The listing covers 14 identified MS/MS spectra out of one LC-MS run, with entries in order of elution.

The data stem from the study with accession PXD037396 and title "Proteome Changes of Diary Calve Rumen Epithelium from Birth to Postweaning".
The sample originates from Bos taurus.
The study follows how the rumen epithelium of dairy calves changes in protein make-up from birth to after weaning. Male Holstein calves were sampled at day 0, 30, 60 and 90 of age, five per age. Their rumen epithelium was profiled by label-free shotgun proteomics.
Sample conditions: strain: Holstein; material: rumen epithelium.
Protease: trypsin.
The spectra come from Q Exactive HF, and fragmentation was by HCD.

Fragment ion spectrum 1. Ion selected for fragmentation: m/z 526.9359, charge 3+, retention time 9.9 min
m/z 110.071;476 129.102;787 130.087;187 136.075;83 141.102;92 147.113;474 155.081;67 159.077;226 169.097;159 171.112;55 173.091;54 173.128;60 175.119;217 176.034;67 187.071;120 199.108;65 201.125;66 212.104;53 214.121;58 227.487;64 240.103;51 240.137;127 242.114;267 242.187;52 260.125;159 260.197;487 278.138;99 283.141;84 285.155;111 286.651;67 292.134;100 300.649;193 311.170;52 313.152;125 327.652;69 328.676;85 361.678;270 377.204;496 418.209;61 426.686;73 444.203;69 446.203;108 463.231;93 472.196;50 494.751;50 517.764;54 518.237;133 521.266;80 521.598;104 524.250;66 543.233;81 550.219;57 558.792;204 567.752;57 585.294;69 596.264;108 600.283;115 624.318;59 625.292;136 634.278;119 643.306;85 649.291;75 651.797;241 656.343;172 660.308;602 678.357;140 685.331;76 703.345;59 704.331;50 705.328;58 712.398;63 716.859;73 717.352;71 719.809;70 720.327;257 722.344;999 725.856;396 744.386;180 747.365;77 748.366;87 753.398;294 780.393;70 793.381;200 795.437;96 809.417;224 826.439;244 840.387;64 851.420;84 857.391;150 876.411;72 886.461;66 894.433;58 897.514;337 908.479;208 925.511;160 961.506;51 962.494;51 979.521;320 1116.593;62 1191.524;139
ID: KGNYHAVYRDDLK [99%]
Calculated mass: 1577.7950 Da
Backbone bonds with an ion: 7 of 12
Observed mass: 1577.786 Da
Annotation: 129.102 = y1-H2O; 660.308 = b11++; 260.197 = y2; 110.071 = imm. H; 147.113 = y1; 725.856 = y12++; 979.521 = y8; 651.797 = b11-NH3++; 809.417 = y6; 908.479 = y7; 558.792 = y9++; 300.649 = b5++; 130.087 = y1-NH3; 169.097 = b2-NH3; 600.283 = b5; 446.203 = b4-NH3; 521.598 = precursor-NH3+++ iso1; 292.134 = b5-NH3++; 463.231 = b4; 283.141 = b3-NH3; 136.075 = imm. Y; 521.266 = precursor-NH3+++; 716.859 = b12++; 717.352 = y12-NH3++; 327.652 = b6-NH3++; 1116.593 = y9; 242.187 = y2-H2O; 961.506 = y8-H2O; 962.494 = y8-NH3; 472.196 = internal-GNYH
Another precursor seems to contribute: TGTAPTYEGR, charge 2, m/z 526.75; its peaks: 159.077 = b2; 175.119 = y1; 260.125 = b3; 524.250 = y4; 625.292 = y5; 722.344 = y6; 793.381 = y7; 894.433 = y8

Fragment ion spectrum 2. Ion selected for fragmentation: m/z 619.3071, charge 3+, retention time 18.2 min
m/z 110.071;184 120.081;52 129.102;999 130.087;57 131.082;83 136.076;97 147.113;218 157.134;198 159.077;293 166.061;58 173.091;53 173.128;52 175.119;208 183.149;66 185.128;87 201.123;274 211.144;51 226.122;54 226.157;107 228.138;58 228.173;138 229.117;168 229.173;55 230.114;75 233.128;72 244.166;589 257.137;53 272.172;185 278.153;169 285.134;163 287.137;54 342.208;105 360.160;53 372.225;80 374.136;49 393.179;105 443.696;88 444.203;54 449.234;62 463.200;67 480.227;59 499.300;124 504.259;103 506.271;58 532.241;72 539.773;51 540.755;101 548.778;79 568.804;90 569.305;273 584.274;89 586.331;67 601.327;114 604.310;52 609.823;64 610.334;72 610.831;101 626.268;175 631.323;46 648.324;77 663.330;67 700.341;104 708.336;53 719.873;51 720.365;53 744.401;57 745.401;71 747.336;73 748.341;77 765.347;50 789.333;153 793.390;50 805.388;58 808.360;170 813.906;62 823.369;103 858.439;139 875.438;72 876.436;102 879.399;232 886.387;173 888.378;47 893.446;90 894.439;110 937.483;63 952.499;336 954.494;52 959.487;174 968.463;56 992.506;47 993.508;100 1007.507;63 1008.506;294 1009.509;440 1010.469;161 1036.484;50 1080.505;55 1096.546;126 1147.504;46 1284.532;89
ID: TGAGMITQHTSNASPINR [99%]
Calculated mass: 1854.9006 Da
Backbone bonds with an ion: 11 of 17
Observed mass: 1854.899 Da
Annotation: 159.077 = b2; 569.305 = y5-NH3; 175.119 = y1; 110.071 = imm. H; 959.487 = y9; 858.439 = y8; 1096.546 = y10; 499.300 = y4; 131.082 = a2; 548.778 = y10++; 230.114 = b3; 586.331 = y5; 663.330 = y12++; 813.906 = y15++; 805.388 = y15-NH3++; 287.137 = b4; 539.773 = y10-H2O++; 719.873 = y13++

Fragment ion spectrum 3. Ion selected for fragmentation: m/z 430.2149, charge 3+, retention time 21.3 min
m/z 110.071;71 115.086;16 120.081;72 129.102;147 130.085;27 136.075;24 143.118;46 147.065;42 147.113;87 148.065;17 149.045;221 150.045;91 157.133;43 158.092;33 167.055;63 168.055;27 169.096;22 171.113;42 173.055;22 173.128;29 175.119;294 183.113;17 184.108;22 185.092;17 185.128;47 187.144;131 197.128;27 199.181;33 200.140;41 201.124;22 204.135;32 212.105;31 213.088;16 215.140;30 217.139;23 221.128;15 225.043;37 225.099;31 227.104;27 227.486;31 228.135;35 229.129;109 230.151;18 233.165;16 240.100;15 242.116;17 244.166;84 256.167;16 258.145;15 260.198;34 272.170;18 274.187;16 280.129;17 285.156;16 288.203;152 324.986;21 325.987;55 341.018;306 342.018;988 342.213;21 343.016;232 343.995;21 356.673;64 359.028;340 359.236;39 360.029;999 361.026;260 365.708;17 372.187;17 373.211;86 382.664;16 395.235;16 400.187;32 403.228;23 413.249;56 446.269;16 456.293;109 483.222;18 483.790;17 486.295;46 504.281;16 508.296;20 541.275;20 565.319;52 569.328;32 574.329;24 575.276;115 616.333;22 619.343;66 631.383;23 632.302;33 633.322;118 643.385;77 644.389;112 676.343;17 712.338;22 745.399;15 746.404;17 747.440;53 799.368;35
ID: QTFLSHGDDLR [90%]
Calculated mass: 1287.6208 Da
Backbone bonds with an ion: 6 of 10
Observed mass: 1287.623 Da
Annotation: 175.119 = y1; 288.203 = y2; 575.276 = y5; 120.081 = imm. F; 110.071 = imm. H; 356.673 = y6++; 799.368 = y7; 158.092 = y1-NH3; 400.187 = y7++; 212.105 = b2-H2O; 403.228 = y3; 712.338 = y6; 213.088 = b2-NH3
Another precursor seems to contribute: GGIM[Oxidation]LPEK, charge 2, m/z 430.73; its peaks: 147.113 = y1; 228.135 = b3; 373.211 = y3; 486.295 = y4; 633.322 = y5

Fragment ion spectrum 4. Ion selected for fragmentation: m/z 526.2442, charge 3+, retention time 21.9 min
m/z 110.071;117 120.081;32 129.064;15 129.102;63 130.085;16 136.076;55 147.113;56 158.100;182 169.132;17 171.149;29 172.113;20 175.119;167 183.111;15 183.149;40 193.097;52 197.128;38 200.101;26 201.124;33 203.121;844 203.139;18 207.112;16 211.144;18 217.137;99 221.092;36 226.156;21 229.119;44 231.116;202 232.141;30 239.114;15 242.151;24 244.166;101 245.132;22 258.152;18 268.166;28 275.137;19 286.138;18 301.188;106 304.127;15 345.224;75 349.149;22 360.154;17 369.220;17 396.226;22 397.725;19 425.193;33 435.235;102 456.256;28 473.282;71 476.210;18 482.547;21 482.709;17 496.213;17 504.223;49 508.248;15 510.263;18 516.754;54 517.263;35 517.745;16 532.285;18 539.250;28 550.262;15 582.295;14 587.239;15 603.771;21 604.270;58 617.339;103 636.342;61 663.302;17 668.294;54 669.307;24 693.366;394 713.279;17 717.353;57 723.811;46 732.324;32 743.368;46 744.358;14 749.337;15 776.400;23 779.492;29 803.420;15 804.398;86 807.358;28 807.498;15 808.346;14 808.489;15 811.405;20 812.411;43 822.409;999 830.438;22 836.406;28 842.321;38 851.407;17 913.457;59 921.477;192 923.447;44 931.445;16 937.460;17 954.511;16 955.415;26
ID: IQEELDEEMERR [90%]
Calculated mass: 1575.7199 Da
Backbone bonds with an ion: 7 of 11
Observed mass: 1575.711 Da
Annotation: 175.119 = y1; 668.294 = y10++; 723.811 = y11-NH3++; 425.193 = y6++; 732.324 = y11++; 539.250 = y8++; 242.151 = b2; 603.771 = y9++; 482.709 = y7++
Another precursor seems to contribute: MVEGYQGLR, charge 2, m/z 526.76; its peaks: 231.116 = b2; 345.224 = y3; 473.282 = y4; 636.342 = y5; 693.366 = y6; 822.409 = y7; 921.477 = y8

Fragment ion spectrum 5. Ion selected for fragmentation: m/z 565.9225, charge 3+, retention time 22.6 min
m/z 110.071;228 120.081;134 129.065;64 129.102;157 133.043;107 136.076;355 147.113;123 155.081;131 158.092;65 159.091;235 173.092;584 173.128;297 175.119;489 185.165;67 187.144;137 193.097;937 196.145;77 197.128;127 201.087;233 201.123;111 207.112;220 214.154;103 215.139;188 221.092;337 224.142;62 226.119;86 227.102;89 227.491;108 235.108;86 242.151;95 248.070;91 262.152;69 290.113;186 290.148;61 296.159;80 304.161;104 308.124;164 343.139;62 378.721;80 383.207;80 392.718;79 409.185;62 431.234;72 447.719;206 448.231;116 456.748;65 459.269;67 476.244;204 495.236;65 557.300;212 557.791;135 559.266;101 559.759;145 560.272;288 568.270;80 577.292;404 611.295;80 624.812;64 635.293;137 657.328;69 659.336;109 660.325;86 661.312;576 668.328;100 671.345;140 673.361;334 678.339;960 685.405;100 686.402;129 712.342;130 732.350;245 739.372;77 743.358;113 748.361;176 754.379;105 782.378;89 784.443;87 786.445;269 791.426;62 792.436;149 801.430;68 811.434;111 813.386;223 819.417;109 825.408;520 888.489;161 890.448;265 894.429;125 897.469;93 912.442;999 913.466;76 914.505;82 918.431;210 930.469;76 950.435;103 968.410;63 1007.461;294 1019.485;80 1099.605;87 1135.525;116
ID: AEC[Carbamidomethyl]SLQGHTTYWSR [99%]
Calculated mass: 1694.7471 Da
Backbone bonds with an ion: 12 of 13
Observed mass: 1694.746 Da
Annotation: 173.092 = a2; 175.119 = y1; 136.076 = imm. Y; 1007.461 = y8; 159.091 = imm. W; 201.087 = b2; 110.071 = imm. H; 813.386 = y6; 559.759 = y9-NH3++; 712.342 = y5; 1135.525 = y9; 448.231 = y3; 133.043 = imm. C(cam); 950.435 = y7; 559.266 = y9-H2O++; 668.328 = y11++; 568.270 = y9++; 611.295 = y4; 262.152 = y2; 158.092 = y1-NH3; 495.236 = y8-H2O++; 624.812 = y10++
Another precursor seems to contribute: GYSFTTTAER, charge 2, m/z 566.76; its peaks: 221.092 = b2; 304.161 = y2; 308.124 = b3; 476.244 = y4; 577.292 = y5; 678.339 = y6; 825.408 = y7; 912.442 = y8

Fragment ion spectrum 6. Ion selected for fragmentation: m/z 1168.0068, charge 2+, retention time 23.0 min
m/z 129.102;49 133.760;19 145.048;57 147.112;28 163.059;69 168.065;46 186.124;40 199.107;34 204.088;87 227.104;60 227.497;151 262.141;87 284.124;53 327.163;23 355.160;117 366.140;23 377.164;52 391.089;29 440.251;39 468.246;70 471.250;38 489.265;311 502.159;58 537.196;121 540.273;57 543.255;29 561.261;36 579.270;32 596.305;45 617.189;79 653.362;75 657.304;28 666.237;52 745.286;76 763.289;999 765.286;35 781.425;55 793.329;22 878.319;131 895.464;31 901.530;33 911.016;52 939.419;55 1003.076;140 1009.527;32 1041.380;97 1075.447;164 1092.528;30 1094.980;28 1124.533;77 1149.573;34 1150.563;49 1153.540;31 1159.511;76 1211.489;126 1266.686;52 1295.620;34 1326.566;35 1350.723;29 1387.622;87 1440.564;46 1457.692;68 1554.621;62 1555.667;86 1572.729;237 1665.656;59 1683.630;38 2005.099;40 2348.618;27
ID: GKPEGAIQNNDGLYDPEC[Carbamidomethyl]DDK [99%]
Calculated mass: 2334.0070 Da
Backbone bonds with an ion: 14 of 20
Observed mass: 2333.999 Da
Annotation: 763.289 = y6; 1572.729 = b15; 1075.447 = y19++; 878.319 = y7; 1211.489 = y10; 537.196 = y4; 355.160 = internal-PEGA; 1041.380 = y8; 262.141 = y2; 617.189 = internal-PEC[Carbamidomethyl]DD; 1124.533 = b11; 1159.511 = precursor-NH3++; 745.286 = y6-H2O; 653.362 = b7; 468.246 = internal-PEGAI; 1457.692 = b14; 1554.621 = y13; 227.104 = internal-PE; 1665.656 = y14-NH3; 502.159 = internal-DPEC[Carbamidomethyl]; 540.273 = b6; 781.425 = b8; 284.124 = internal-PEG; 377.164 = y3; 666.237 = y5; 129.102 = y1-H2O; 1440.564 = y12; 596.305 = internal-PEGAIQ; 186.124 = b2; 199.107 = internal-PE-CO; 895.464 = b9; 391.089 = internal-C[Carbamidomethyl]DD; 147.112 = y1

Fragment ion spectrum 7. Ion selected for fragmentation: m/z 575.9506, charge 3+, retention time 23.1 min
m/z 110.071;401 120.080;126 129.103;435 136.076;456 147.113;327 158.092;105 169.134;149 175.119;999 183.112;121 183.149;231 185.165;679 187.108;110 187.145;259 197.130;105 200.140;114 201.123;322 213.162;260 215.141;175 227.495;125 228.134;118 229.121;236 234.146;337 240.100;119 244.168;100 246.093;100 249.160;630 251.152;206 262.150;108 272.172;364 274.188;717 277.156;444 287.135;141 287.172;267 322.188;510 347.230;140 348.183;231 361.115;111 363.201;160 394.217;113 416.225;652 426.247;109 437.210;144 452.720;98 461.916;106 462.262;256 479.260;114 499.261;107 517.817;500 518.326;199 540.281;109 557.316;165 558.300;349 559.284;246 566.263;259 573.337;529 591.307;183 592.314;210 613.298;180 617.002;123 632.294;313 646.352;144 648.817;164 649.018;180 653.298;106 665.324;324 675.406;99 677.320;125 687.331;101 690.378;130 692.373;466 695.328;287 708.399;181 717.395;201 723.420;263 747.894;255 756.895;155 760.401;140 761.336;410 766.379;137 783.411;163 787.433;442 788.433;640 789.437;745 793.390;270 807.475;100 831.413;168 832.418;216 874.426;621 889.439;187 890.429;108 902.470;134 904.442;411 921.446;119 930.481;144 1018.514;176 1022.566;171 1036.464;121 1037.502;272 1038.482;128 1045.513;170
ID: IHIDSEAQDGSPLTSR [99%]
Calculated mass: 1724.8329 Da
Backbone bonds with an ion: 10 of 15
Observed mass: 1724.830 Da
Annotation: 175.119 = y1; 573.337 = y5; 110.071 = imm. H; 695.328 = b6; 287.172 = y5++; 832.418 = y8; 251.152 = b2; 717.395 = y7; 363.201 = y3; 766.379 = b7; 677.320 = b6-H2O; 479.260 = b4; 262.150 = y2; 158.092 = y1-NH3

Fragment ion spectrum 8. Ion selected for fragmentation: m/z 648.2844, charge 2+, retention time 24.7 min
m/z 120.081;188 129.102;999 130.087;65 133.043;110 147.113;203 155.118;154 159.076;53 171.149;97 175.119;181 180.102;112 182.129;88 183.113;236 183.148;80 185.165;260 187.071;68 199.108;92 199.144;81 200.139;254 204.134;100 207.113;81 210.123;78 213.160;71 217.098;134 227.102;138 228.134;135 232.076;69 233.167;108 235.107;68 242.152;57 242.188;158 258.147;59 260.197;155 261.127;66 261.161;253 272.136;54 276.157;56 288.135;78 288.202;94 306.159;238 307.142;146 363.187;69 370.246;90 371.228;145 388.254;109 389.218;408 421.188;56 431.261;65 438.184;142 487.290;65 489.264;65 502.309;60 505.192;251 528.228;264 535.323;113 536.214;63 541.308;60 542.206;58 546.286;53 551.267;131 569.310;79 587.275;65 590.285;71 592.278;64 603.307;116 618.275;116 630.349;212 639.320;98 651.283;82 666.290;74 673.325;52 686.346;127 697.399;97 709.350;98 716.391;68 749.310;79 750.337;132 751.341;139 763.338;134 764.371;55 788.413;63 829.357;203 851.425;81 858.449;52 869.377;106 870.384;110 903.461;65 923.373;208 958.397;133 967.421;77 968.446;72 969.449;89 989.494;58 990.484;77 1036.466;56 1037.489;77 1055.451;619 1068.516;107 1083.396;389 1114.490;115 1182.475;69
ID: IVC[Carbamidomethyl]C[Carbamidomethyl]NLDDMR [90%]
Calculated mass: 1294.5468 Da
Backbone bonds with an ion: 8 of 9
Observed mass: 1294.554 Da
Annotation: 1083.396 = y8; 185.165 = a2; 306.159 = y2; 923.373 = y7; 175.119 = y1; 763.338 = y6; 133.043 = imm. C(cam); 213.160 = b2; 1182.475 = y9; 536.214 = y4; 542.206 = y8++; 421.188 = y3
Another precursor seems to contribute: LKPEYDIMC[Carbamidomethyl]K, charge 2, m/z 648.82; its peaks: 147.113 = y1; 242.188 = b2; 307.142 = y2; 438.184 = y3; 551.267 = y4; 829.357 = y6; 958.397 = y7; 1055.451 = y8

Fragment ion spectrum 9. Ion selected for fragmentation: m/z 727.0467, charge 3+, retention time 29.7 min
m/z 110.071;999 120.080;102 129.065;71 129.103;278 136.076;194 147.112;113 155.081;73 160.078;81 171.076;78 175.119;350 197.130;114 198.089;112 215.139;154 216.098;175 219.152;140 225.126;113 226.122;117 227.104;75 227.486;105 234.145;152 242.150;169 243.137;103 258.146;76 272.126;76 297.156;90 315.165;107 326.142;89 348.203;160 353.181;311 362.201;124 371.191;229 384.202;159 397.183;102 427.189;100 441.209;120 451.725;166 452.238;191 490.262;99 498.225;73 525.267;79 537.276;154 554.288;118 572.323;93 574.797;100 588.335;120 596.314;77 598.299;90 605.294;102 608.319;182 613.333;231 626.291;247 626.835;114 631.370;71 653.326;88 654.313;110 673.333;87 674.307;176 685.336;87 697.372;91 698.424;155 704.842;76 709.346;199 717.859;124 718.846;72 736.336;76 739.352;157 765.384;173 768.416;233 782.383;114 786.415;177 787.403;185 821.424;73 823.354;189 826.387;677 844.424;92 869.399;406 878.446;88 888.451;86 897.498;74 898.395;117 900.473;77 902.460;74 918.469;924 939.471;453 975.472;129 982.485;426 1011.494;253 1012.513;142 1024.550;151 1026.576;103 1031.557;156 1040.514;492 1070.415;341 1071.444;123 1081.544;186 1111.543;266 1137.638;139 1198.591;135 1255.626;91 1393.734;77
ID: FVHSTTLPQHLPSQQLMSK [99%]
Calculated mass: 2178.1256 Da
Backbone bonds with an ion: 9 of 18
Observed mass: 2178.118 Da
Annotation: 110.071 = imm. H; 918.469 = y8; 129.103 = y1-H2O; 768.416 = b7-H2O; 787.403 = b14++; 786.415 = b7; 348.203 = internal-HLP; 384.202 = b3; 1031.557 = y9; 234.145 = y2; 219.152 = a2; 441.209 = internal-PSQQ; 147.112 = y1; 120.080 = imm. F; 574.797 = b10++; 697.372 = y12++; 685.336 = internal-PSQQLM; 673.333 = b6; 900.473 = y8-H2O; 1393.734 = y12; 821.424 = y7
Another precursor seems to contribute: AGAGSATLSMAYAGAR, charge 2, m/z 727.86; its peaks: 129.065 = b2; 175.119 = y1; 537.276 = y5; 608.319 = y6; 739.352 = y7; 826.387 = y8; 939.471 = y9; 1040.514 = y10; 1198.591 = y12

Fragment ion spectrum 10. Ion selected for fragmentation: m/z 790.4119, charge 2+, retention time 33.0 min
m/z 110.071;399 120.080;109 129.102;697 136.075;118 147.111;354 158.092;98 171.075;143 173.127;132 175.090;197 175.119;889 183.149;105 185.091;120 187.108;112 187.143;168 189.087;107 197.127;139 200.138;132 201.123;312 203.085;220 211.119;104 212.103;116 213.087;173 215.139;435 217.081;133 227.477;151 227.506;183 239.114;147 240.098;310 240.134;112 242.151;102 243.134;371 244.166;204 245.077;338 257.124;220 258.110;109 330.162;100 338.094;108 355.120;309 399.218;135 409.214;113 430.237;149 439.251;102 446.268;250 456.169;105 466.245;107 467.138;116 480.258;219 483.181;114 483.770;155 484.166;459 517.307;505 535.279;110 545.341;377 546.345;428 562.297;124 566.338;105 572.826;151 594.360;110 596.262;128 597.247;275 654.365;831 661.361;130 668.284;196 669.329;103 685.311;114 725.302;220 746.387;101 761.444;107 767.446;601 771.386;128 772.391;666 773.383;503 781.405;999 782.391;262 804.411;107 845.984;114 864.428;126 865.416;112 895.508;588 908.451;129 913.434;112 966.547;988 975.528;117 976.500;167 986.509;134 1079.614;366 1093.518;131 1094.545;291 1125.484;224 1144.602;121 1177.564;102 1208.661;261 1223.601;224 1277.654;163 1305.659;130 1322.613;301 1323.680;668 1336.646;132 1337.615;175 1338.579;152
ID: QQDELAQLHASLAR [99%]
Calculated mass: 1578.8114 Da
Backbone bonds with an ion: 10 of 13
Observed mass: 1578.809 Da
Annotation: 781.405 = precursor-H2O++; 966.547 = y9; 175.119 = y1; 654.365 = y6; 1323.680 = y12; 767.446 = y7; 895.508 = y8; 517.307 = y5; 484.166 = b4-NH3; 215.139 = internal-EL-CO; 110.071 = imm. H; 243.134 = internal-EL; 1079.614 = y10; 245.077 = internal-DE; 201.123 = internal-SL; 240.098 = b2-NH3; 355.120 = b3-NH3; 597.247 = b5-NH3; 1208.661 = y11; 446.268 = y4; 257.124 = b2; 668.284 = b6-NH3; 483.770 = y9++; 239.114 = b2-H2O; 217.081 = internal-DE-CO; 173.127 = internal-SL-CO; 1305.659 = y12-H2O; 908.451 = b8-H2O; 596.262 = b5-H2O; 483.181 = b4-H2O; 685.311 = b6; 409.214 = internal-LHAS; 439.251 = y8-H2O++; 158.092 = y1-NH3

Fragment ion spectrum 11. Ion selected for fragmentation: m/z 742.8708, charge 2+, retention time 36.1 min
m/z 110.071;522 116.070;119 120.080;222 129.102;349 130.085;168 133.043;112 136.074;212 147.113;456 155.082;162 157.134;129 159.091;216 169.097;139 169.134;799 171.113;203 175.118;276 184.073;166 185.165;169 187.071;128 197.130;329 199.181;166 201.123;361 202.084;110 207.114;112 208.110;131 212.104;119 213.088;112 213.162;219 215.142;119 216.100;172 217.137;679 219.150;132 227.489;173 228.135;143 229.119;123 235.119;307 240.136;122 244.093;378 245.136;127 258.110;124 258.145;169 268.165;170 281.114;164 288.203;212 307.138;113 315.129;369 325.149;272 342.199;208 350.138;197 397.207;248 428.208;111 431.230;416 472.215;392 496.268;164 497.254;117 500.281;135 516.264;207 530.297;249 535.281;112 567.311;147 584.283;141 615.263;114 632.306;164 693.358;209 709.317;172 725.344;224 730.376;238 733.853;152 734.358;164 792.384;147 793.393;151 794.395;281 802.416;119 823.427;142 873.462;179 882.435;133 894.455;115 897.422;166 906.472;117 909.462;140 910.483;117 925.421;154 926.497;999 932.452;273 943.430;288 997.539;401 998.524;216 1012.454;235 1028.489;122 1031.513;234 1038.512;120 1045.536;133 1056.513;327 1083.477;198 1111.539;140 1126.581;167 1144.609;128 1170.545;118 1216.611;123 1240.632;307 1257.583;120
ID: LMNEAPVYAVYSK [99%]
Calculated mass: 1483.7381 Da
Backbone bonds with an ion: 9 of 12
Observed mass: 1483.727 Da
Annotation: 926.497 = y8; 217.137 = a2; 147.113 = y1; 431.230 = internal-APVY; 997.539 = y9; 315.129 = internal-NEA; 129.102 = y1-H2O; 1240.632 = y11; 530.297 = internal-PVYAV; 397.207 = y3; 730.376 = y6; 136.074 = imm. Y; 693.358 = internal-PVYAVY; 268.165 = internal-APV; 130.085 = y1-NH3; 1126.581 = y10; 496.268 = y4; 734.358 = precursor-NH3++; 567.311 = y5; 909.462 = y8-NH3; 245.136 = b2

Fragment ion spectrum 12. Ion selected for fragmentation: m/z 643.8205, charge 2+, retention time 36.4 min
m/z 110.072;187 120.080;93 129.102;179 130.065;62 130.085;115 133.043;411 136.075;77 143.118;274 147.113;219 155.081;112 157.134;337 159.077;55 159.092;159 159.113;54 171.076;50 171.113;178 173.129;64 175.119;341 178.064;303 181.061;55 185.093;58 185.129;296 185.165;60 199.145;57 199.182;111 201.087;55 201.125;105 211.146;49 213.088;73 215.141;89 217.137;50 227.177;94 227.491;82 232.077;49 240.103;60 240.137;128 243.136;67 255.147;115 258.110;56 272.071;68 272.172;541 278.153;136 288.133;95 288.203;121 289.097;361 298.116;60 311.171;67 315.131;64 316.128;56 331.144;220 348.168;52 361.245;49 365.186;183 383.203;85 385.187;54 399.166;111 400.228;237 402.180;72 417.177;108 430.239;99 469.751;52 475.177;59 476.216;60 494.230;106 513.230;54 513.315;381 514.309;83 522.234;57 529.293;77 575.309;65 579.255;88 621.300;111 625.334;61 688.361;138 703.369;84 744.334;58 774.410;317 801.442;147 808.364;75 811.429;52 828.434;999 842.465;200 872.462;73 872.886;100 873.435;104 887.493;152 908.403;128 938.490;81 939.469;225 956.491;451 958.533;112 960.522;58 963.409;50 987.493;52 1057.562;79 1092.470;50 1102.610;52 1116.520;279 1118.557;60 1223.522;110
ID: GLC[Carbamidomethyl]QWELQPR [99%]
Calculated mass: 1285.6237 Da
Backbone bonds with an ion: 7 of 9
Observed mass: 1285.626 Da
Annotation: 828.434 = y6; 272.172 = y2; 956.491 = y7; 133.043 = imm. C(cam); 513.315 = y4; 175.119 = y1; 1116.520 = y8; 143.118 = a2; 400.228 = y3; 939.469 = y7-NH3; 331.144 = b3; 171.113 = b2; 159.092 = imm. W; 255.147 = y2-NH3; 383.203 = y3-NH3; 938.490 = y7-H2O; 402.180 = internal-LC[Carbamidomethyl]Q; 625.334 = y5-NH3; 475.177 = internal-C[Carbamidomethyl]QW; 469.751 = y7-H2O++

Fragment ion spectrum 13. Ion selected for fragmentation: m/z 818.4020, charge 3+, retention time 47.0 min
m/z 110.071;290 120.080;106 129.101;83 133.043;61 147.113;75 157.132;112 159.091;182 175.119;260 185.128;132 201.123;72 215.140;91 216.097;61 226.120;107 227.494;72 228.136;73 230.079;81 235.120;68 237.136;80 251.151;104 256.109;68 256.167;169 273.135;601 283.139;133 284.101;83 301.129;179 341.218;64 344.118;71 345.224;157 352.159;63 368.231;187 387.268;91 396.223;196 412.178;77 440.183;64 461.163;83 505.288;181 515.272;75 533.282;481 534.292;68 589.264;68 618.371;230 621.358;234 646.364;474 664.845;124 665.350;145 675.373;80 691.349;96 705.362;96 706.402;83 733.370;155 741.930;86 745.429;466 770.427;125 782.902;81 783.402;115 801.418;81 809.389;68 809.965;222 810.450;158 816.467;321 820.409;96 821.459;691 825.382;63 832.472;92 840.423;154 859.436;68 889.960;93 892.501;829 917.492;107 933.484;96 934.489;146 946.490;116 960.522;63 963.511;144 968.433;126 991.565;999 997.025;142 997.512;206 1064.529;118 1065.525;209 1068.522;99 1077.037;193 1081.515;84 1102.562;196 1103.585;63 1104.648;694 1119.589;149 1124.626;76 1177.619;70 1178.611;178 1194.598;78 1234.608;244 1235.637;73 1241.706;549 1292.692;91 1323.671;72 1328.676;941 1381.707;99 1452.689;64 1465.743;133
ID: NWC[Carbamidomethyl]TLVDVHPEGQTAGSVDVLR [99%]
Calculated mass: 2452.1805 Da
Backbone bonds with an ion: 13 of 21
Observed mass: 2452.184 Da
Annotation: 1328.676 = y13; 273.135 = a2; 745.429 = y7; 816.467 = y8; 110.071 = imm. H; 175.119 = y1; 1077.037 = y20++; 159.091 = imm. W; 301.129 = b2; 733.370 = y14++; 840.423 = y16++; 665.350 = y13++ iso1; 997.025 = y19++; 1465.743 = y14; 664.845 = y13++; 946.490 = y18++; 783.402 = y15++ iso1; 917.492 = y9; 1068.522 = y20-NH3++; 889.960 = y17++; 387.268 = y3; 461.163 = b3; 284.101 = b2-NH3; 782.902 = y15++; 133.043 = imm. C(cam); 216.097 = internal-AGS
Another precursor seems to contribute: NDGGLLMIDSETAGIK, charge 2, m/z 817.41; its peaks: 147.113 = y1; 230.079 = b2; 344.118 = b4; 820.409 = y8; 933.484 = y9; 1064.529 = y10; 1177.619 = y11

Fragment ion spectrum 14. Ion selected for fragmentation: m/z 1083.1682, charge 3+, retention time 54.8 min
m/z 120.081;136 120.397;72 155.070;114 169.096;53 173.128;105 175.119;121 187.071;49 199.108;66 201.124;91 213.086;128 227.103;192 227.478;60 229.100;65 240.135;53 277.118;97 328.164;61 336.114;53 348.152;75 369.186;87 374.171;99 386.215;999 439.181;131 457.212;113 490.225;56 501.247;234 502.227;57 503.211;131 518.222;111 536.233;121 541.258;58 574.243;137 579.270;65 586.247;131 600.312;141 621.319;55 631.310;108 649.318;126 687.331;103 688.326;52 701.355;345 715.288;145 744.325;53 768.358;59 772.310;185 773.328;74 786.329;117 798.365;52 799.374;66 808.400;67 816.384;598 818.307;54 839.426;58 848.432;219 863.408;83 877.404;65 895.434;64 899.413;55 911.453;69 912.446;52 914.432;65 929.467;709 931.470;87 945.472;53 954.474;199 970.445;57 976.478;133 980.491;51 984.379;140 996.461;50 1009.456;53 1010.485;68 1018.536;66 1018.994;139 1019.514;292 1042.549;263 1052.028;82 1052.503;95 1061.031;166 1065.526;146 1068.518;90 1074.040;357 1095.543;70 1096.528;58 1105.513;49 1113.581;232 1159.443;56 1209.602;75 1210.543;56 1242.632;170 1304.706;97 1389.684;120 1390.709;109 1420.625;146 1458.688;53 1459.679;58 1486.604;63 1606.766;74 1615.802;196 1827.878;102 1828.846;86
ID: SLGYDLPMVEEGEPDPEFEAILDTVDPNR [99%]
Calculated mass: 3246.4915 Da
Backbone bonds with an ion: 19 of 28
Observed mass: 3246.483 Da
Annotation: 386.215 = y3; 929.467 = y8; 816.384 = y7; 701.355 = y6; 1042.549 = y9; 501.247 = y4; 1113.581 = y10; 1615.802 = y14; 227.103 = internal-EP; 1242.632 = y11; 1420.625 = b13; 715.288 = internal-PDPEFE; 600.312 = y5; 120.081 = imm. F; 976.478 = b9; 439.181 = internal-EPDP; 503.211 = internal-PEFE; 586.247 = internal-PDPEF; 213.086 = internal-PD; 649.318 = b6; 536.233 = b5; 175.119 = y1; 1389.684 = y12; 457.212 = internal-DLPM; 518.222 = b5-H2O; 631.310 = b6-H2O; 173.128 = a2; 687.331 = internal-PEFEAI; 1827.878 = y16; 374.171 = internal-PEF; 277.118 = internal-EF; 201.124 = b2; 369.186 = y3-NH3; 348.152 = internal-FEA; 911.453 = y8-H2O; 808.400 = y14++; 199.108 = internal-EP-CO; 229.100 = internal-PM; 914.432 = y16++; 877.404 = b8; 970.445 = y17-NH3++; 621.319 = a6; 240.135 = b3-H2O; 798.365 = y7-H2O; 912.446 = y8-NH3; 187.071 = internal-EG; 1105.513 = b10